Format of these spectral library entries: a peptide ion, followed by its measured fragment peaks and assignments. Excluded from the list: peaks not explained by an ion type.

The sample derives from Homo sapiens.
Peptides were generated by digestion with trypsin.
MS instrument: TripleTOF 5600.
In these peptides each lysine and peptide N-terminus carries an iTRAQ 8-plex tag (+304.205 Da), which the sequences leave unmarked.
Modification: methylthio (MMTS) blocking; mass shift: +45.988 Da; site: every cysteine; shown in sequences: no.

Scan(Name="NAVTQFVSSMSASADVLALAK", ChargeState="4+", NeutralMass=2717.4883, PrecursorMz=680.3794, mz_array=[104.0543,305.2130,419.2535,451.3150,462.2887,490.2916,522.3533,561.3654,589.3604,635.4366,690.3956,706.4711,801.4431,818.4618,819.5517,965.5341,1064.6056,1104.6797], intensity_array=[9,13,22,81,11,68,100,7,71,60,24,45,8,90,12,51,11,9], ion=["immonium M","tag ion","b1","y1","a2","b2","y2","a3","b3","y3","b4","y4","b5-NH3","b5","y5","b6","b7","y8"])
P(correct): 99%